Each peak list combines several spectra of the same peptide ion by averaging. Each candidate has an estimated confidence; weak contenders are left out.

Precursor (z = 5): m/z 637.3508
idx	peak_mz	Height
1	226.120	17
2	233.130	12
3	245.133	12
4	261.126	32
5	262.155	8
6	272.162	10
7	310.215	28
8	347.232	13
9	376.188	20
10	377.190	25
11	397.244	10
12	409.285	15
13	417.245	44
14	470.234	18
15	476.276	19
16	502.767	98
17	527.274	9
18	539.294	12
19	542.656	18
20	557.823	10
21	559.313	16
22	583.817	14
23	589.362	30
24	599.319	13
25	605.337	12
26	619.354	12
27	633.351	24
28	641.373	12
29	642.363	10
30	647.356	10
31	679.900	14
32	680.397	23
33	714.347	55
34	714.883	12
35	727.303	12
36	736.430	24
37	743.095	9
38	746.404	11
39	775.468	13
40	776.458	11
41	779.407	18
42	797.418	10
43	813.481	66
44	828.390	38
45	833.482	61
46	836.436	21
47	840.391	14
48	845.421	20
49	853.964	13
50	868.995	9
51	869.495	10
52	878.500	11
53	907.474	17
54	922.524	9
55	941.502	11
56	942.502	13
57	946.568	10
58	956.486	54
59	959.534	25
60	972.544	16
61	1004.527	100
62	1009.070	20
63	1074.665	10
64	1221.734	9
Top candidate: VLRDDDNKPLVYEPGLHFKIPFIETVK
ID confidence: 99%
Modified residues: none; Formula: C149H232N36O41; Monoisotopic mass: 3181.7176 Da; Intensity explained: 53%; Bond coverage: 18 of 26; Protein: Modulator of FtsH protease HflC (hflC, P0ABC3); Taxon: Escherichia coli; Residues whose order the peaks leave open: V1-D5, P14-L16, T25-K27
Assignments: 245.133 [internal-PF]; 310.215 [internal-PLV]; 347.232 [y3]; 417.245 [y7^2]; 470.234 [b8-17^2]; 476.276 [y4]; 527.274 [b9^2]; 542.656 [y14^3]; 583.817 [b10^2]; 589.362 [y5]; 599.319 [b5]; 633.351 [b11^2]; 679.900 [y11^2]; 680.397 [internal-PGLHFK]; 714.347 [b6]; 714.883 [b12^2]; 736.430 [y6]; 743.095 [y19^3]; 746.404 [b19^3]; 779.407 [b13^2]; 813.481 [y14^2]; 828.390 [b7]; 833.482 [y7]; 868.995 [y15-18^2]; 869.495 [y15-17^2]; 946.568 [y8]; 956.486 [b8]; 959.534 [y16^2]; 1009.070 [y17^2]; 1074.665 [y9]; 1221.734 [y10]

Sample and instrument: Derived from Escherichia coli. Ion dissociation was performed by HCD.